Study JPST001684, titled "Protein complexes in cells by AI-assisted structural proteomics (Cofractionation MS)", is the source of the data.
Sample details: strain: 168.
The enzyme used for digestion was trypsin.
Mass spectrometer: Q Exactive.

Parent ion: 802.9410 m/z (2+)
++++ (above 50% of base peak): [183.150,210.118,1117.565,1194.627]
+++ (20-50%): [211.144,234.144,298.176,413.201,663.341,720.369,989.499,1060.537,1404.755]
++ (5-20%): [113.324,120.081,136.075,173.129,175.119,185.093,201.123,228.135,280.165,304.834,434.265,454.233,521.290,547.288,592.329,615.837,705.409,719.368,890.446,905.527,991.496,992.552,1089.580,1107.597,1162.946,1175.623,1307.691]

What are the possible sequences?
LSPLSDSTVLASSLSK (0.99)

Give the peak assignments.
y2 = 234.14; y4 = 434.27; y5 = 521.29; y6 = 592.33; y7 = 705.41; y9 = 905.53; y10 = 992.55; y11 = 1107.60; y12 = 1194.63; y13 = 1307.69; y14 = 1404.76; b2 = 201.12; b3 = 298.18; y11-H2O = 1089.58; b3-H2O = 280.17; a2 = 173.13; int. PLSD = 413.20

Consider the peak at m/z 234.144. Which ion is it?
The signal at m/z 234.144 is annotated y2: the last 2 residues (SK), charge 1+.

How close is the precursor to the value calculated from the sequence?
Referenced to the computed m/z of 802.9407, the error is +0.4 ppm.

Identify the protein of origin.
Malate-2H(+)/Na(+)-lactate antiporter (mleN, P54571), residues 166 to 181.